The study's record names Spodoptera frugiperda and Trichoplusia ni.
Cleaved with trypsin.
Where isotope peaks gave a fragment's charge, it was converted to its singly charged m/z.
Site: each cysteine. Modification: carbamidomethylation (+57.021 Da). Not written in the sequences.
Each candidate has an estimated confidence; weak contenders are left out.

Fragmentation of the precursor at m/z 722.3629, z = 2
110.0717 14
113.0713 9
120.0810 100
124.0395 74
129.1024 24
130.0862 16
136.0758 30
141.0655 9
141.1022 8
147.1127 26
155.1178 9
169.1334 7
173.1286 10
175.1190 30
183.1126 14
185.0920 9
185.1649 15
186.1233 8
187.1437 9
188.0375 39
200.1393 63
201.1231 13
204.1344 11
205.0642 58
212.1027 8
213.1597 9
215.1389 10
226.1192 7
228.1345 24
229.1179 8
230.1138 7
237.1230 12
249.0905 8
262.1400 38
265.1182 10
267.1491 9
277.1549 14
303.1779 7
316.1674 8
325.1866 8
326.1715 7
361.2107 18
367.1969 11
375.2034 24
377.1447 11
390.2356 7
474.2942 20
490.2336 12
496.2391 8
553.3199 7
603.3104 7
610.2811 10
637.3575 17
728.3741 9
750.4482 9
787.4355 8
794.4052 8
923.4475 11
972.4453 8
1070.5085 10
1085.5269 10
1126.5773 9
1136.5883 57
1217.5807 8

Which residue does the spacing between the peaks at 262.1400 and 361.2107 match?
The gap amounts to 99.0707; the matching residue is valine (V) at residue mass 99.0684.

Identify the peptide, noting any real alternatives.
GM[Oxidation]IDNFLYLVDK
Chance of being right: 99%

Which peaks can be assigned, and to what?
120.0810  imm F
129.1024  y(1)-H2O+
130.0862  y(1)-NH3+
136.0758  imm Y
141.0655  b(2)-CH4SO+
147.1127  y(1)+
205.0642  b(2)+
262.1400  y(2)+
361.2107  y(3)+
375.2034  internal NFL
377.1447  internal DNF
474.2942  y(4)+
490.2336  internal IDNF
637.3575  y(5)+
750.4482  y(6)+
1126.5773  y(9)+